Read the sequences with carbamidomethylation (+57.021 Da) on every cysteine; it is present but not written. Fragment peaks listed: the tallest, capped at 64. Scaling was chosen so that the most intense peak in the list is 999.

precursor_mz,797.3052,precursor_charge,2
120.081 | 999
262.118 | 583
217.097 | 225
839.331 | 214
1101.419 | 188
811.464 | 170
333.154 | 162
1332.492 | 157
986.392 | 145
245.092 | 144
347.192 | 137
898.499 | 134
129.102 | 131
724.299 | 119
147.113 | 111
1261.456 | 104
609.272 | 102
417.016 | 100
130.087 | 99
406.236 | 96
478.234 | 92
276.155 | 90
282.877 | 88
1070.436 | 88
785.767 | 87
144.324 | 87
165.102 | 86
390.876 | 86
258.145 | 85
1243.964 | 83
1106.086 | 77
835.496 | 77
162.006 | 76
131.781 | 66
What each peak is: 147.113: y1 +K; 276.155: y2 +E; 347.192: y3 +A; 478.234: y4 +M; 609.272: y5 +M; 724.299: y6 +D; 839.331: y7 +D; 986.392: y8 +F; 1101.419: y9 +D; 1261.456: y10 +C; 1332.492: y11 +A; 262.118: b2 +FN; 333.154: b3 +A; 129.102: y1-H2O; 130.087: y1-NH3; 258.145: y2-H2O; 245.092: b2-NH3; 120.081: imm(F)
Assignment: FNACDFDDMMAEK
Assignment confidence: 0.99
Theoretical neutral mass: 1592.5946 Da
Precursor error: +0.8 ppm
Explained intensity: 69%
Organism: Sparus aurata
Precursor neutral mass: 1592.596 Da
Order not fixed by the main ion series: F1-N2

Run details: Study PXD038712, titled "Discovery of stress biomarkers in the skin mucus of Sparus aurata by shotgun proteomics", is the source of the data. Organism of origin: Sparus aurata. Sample conditions: material: skin mucus; treatment: hypoxia. Digestion of the proteins employed trypsin. The instrument used was Q Exactive.